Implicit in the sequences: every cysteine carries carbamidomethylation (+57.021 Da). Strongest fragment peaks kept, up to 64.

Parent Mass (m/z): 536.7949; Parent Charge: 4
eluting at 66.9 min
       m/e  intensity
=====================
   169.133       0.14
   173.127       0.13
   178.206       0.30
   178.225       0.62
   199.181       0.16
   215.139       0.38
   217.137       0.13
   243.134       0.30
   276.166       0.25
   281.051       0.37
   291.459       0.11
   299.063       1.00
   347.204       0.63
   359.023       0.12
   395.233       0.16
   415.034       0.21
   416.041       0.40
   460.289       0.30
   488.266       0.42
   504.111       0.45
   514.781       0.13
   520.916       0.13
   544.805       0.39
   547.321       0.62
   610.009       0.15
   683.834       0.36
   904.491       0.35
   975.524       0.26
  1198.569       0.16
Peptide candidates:
* LEELK[+114.0429]ESILADK[+114.0429]SLATR (85%)
* other (15%)
Bond coverage: 9 of 16; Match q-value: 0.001; Protein match: 26S proteasome non-ATPase regulatory subunit 10 (PSMD10, O75832); Protein positions: 19-35; Organism: Homo sapiens; Precursor neutral mass: 2143.150 Da; Order taken from the database: L1-E2, E3-I8, T16-R17
Ion assignments: 215.139 a2, 243.134 b2, 276.166 y2, 347.204 y3, 395.233 y6^2+, 460.289 y4, 488.266 y8^2+, 544.805 y9^2+, 547.321 y5, 904.491 y7, 975.524 y8

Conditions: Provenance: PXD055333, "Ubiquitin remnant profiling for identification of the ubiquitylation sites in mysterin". The biological source of the sample is Homo sapiens. Conditions of this sample: strain: HEK293T; material: cells; extract: K-ε-GG ubiquitin remnant peptide enrichment. Peptides were produced with trypsin as the protease. Fragmentation was carried out by HCD, with Orbitrap Fusion Lumos as the instrument.